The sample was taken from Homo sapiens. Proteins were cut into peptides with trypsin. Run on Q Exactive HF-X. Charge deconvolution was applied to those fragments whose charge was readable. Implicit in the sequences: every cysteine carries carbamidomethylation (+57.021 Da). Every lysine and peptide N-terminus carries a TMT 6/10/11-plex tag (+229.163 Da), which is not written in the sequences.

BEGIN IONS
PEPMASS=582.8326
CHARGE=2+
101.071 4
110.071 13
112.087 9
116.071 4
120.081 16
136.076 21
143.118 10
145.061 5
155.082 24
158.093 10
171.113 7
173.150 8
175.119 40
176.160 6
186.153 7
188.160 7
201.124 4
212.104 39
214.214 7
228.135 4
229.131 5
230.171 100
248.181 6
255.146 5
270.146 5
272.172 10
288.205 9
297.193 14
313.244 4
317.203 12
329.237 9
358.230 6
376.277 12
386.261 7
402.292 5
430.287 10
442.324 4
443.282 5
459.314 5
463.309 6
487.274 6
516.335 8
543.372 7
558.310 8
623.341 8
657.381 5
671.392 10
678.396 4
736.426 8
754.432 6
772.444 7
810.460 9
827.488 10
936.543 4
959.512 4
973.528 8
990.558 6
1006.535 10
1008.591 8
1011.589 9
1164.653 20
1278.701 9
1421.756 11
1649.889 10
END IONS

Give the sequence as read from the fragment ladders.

With m/z 582.8326 and charge 2+, the precursor has a neutral mass of 1163.651 Da.

b series (read from the N-terminus; start 1.007, a proton):
b1 358.230: +357.223 = Q with the terminal +229.16
b2 487.274: +129.044 = E
b3 558.310: +71.036 = A
b4 671.392: +113.082 = L/I
b5 772.444: +101.052 = T
b7 990.558: +218.114 = a gap (could be A + F, in either order)
MH+ less water exceeds the last b ion by 156.09, corresponding to R

The steps fix QEALT[218.114 Da]R, where a mass stands for residues that they leave open. L = Leu or Ile.

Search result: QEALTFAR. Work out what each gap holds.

FA accounts for the 218.114 gap (calc. 218.106).
Peptide mass: 1163.650 Da (calculated).

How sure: very high
Fragment annotation: 101.071 [immonium Q] | 112.087 [immonium R-NH3] | 120.081 [immonium F] | 158.093 [y1-NH3] | 175.119 [y1] | 229.131 [y2-NH3] | 230.171 [tag ion] | 358.230 [b1] | 487.274 [b2] | 558.310 [b3] | 671.392 [b4] | 678.396 [y6] | 754.432 [b5-H2O] | 772.444 [b5] | 973.528 [b7-NH3] | 990.558 [b7]